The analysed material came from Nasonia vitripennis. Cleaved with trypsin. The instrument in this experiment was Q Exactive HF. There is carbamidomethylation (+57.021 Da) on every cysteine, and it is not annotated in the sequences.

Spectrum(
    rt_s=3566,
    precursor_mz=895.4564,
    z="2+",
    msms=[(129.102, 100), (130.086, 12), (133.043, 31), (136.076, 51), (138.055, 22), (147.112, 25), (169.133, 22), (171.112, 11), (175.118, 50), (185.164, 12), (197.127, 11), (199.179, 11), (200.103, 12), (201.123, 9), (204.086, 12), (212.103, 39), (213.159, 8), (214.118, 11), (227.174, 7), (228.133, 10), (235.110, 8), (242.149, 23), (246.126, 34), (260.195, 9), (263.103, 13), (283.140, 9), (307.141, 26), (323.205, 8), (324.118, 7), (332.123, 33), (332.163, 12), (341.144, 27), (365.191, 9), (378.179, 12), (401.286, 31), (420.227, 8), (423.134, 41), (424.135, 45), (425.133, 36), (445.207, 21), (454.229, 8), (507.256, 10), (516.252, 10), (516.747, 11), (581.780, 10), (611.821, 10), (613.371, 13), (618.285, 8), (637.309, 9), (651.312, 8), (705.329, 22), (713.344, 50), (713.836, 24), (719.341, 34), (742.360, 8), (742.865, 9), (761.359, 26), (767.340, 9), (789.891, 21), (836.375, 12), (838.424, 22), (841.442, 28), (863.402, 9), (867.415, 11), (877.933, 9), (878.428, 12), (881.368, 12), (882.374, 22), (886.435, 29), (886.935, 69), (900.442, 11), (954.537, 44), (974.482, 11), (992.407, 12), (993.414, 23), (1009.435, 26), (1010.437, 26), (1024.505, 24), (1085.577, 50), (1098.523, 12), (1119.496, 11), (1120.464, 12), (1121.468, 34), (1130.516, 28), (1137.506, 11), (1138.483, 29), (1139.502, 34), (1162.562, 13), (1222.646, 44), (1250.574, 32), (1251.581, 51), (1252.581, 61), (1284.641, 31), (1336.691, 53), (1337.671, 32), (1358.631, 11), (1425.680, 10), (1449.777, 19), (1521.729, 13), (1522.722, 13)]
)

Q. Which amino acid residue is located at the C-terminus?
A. Arginine (R).

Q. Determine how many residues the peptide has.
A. The peptide is 15 residues long.

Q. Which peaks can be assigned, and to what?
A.
- 175.118: y1
- 212.103: b2
- 324.118: b3-NH3
- 341.144: b3
- 365.191: INH internal
- 401.286: y3
- 454.229: b4
- 611.821: y10^2
- 613.371: y5
- 705.329: b6
- 742.865: b13-H2O^2
- 789.891: y13^2
- 836.375: b7
- 838.424: y14^2
- 841.442: y7
- 886.435: parent-H2O^2
- 886.935: parent-NH3^2
- 954.537: y8
- 1085.577: y9
- 1222.646: y10
- 1336.691: y11
- 1449.777: y12

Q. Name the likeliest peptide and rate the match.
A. NPEINHMLNNPDLLR [0.99]

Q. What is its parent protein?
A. Ubiquilin-like protein (100114641, A0A7M7HEF8), residues 183 to 197.

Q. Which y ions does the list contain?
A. y1, y3, y5, y7, y8, y9, y10, y11, y12, y13 and y14.